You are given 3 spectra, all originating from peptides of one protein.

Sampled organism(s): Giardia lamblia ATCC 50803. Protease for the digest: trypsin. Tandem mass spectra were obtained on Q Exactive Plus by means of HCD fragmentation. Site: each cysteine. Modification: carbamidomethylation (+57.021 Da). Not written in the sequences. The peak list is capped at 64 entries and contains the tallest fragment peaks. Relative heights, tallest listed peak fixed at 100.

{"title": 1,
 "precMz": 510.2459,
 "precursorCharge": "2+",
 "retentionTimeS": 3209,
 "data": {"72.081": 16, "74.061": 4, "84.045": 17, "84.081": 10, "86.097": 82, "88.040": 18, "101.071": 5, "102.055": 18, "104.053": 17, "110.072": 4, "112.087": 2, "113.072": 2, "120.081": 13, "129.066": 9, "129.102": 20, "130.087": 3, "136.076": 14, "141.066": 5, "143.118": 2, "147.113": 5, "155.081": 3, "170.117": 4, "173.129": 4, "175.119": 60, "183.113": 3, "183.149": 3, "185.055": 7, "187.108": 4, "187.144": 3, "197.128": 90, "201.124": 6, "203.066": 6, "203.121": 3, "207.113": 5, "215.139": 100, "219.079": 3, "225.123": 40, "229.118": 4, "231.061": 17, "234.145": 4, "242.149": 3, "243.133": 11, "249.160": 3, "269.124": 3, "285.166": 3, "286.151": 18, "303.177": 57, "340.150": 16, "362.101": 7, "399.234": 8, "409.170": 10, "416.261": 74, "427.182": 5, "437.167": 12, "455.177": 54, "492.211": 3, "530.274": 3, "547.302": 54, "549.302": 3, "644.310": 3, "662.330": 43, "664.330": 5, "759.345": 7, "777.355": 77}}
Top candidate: ELDDMLQR
Assignment confidence: secure
Matched peaks: y1 = 175.119, y2 = 303.177, y3 = 416.261, y4 = 547.302, y5 = 662.330, y6 = 777.355, b2 = 243.133, y2-H2O = 285.166, y2-NH3 = 286.151, y3-NH3 = 399.234, y4-NH3 = 530.274, y6-H2O = 759.345, b2-H2O = 225.123, b3-H2O = 340.150, b4-H2O = 455.177, a1 = 102.055, a2 = 215.139, int. LD-CO = 201.124, int. DD-CO = 203.066, int. LD = 229.118, int. DD = 231.061, int. LQ = 242.149, int. DDM = 362.101, imm(E-H2O) = 84.045, imm(L/I) = 86.097, imm(D) = 88.040, imm(Q) = 101.071, imm(M) = 104.053, imm(R-NH3) = 112.087

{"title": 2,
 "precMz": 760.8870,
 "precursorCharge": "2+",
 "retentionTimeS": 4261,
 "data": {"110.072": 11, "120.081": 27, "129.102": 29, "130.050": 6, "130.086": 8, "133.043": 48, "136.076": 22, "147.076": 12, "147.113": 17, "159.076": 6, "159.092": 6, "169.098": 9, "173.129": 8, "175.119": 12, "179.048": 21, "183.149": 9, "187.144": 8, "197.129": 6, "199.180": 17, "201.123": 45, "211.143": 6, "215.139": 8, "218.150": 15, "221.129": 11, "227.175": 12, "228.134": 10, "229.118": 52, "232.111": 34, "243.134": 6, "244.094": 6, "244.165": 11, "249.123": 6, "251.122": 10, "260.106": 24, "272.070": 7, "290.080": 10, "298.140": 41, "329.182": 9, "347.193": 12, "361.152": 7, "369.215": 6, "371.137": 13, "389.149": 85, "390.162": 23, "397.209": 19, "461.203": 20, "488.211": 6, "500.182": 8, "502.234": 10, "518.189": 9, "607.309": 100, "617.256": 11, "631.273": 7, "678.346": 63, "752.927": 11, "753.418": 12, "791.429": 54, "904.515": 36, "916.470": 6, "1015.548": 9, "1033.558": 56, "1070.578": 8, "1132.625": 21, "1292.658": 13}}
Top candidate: VECVEILAPYEAK
Assignment confidence: secure
Matched peaks: y1 = 147.113, y2 = 218.150, y3 = 347.193, y5 = 607.309, y6 = 678.346, y7 = 791.429, y8 = 904.515, y9 = 1033.558, y10 = 1132.625, y11 = 1292.658, b2 = 229.118, b3 = 389.149, b5 = 617.256, y1-H2O = 129.102, y1-NH3 = 130.086, y3-H2O = 329.182, y9-H2O = 1015.548, b3-H2O = 371.137, a2 = 201.123, a3 = 361.152, int. AP = 169.098, int. IL-CO = 199.180, int. EI-CO = 215.139, int. IL = 227.175, int. CV-CO = 232.111, int. EI = 243.134, int. CV = 260.106, int. EC-H2O = 272.070, int. EC = 290.080, int. APYE = 461.203, int. CVEI = 502.234, int. ECVE = 518.189, imm(C(cam)) = 133.043, imm(Y) = 136.076

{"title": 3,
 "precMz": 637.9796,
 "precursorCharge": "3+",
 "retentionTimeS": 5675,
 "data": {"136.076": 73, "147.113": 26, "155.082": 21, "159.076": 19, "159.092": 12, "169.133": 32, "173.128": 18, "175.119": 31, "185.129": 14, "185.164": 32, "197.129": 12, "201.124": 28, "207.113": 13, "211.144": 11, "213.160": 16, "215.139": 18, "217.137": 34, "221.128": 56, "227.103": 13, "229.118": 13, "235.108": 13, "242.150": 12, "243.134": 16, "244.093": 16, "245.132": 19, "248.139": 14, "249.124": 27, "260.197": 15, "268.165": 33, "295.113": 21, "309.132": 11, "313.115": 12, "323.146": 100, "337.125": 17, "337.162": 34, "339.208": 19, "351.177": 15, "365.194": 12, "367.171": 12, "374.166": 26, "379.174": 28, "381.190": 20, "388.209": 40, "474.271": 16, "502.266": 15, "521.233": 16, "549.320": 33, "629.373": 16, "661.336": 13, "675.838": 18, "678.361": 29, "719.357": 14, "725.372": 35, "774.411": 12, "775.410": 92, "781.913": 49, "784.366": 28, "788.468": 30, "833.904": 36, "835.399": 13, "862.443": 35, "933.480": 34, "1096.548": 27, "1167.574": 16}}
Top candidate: GDASFPGLAYASPEFLNR
Assignment confidence: secure
Matched peaks: y1 = 175.119, y4 = 549.320, y5 = 678.361, y6 = 775.410, y6++ = 388.209, y7 = 862.443, y8 = 933.480, y9 = 1096.548, y10 = 1167.574, b3 = 244.093, y5-NH3 = 661.336, b4-H2O = 313.115, int. GLA = 242.150, int. PGL = 268.165, int. PGLAY = 502.266, imm(Y) = 136.076

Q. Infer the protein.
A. Kinase, NEK (GL50803_0015411, A8BH24, Giardia intestinalis).

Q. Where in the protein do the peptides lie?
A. GDASFPGLAYASPEFLNR (182-199), ELDDMLQR (252-259), VECVEILAPYEAK (658-670).

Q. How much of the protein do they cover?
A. A total of 39 of 706 residues (6%).